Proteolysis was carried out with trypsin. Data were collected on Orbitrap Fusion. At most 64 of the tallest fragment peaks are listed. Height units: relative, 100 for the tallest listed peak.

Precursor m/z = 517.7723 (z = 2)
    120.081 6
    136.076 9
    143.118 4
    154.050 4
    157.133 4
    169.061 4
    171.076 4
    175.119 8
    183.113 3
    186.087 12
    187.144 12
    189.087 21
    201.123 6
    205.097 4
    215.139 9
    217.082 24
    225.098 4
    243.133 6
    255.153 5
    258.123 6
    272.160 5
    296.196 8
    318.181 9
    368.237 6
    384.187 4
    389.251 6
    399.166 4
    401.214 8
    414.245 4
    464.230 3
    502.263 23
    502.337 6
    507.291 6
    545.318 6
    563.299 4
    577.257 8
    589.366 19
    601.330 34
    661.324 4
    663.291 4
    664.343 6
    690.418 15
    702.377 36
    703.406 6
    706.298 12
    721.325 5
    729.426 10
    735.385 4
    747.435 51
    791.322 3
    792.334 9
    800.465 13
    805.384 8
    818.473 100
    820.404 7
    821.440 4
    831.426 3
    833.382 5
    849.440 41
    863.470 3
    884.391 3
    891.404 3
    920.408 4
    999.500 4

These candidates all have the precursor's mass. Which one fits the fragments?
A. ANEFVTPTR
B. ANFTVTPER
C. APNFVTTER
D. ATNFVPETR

B
Ion types: b and y; matched: 3 for A, 7 for B, 1 for C and 3 for D.

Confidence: 90%
Fragment assignments:
120.081	imm F
169.061	b2-NH3
175.119	y1
186.087	b2
384.187	y3-NH3
401.214	y3
502.263	y4
601.330	y5
702.377	y6
849.440	y7